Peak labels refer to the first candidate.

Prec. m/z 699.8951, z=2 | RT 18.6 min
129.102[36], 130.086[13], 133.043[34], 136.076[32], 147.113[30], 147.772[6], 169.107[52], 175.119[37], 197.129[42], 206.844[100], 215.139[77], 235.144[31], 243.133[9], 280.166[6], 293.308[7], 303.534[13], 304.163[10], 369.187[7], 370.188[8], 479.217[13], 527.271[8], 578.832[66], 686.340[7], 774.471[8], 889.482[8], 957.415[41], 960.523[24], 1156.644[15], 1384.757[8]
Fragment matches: 147.113 -> y1 +K, 774.471 -> y6, 960.523 -> y8 +AD, 1156.644 -> y10 +PV, 578.832 -> y10++, 243.133 -> b2 +EI, 129.102 -> y1-H2O, 130.086 -> y1-NH3, 215.139 -> a2
Potential peptides:
1. EIPVADKEELKK (prob. 0.90)
Bonds covered: 4 of 11
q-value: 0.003
Neutral mass: 1397.776 Da
Stretches of unproven order: E1-I2, P3-V4, A5-D6, K7-K11

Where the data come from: Taxon: Pyrococcus furiosus. Experimental condition: material: His-tag affinity eluate from cell lysate; genotype: His-tagged rpoD (RNA polymerase subunit D); treatment: pulldown bait: His-tagged RNA polymerase; time: 12 hours growth; medium: half-strength SME with yeast extract, peptone, pyruvate; setting: 95 °C, anaerobic. Digestion protease: trypsin. Run on Q Exactive HF.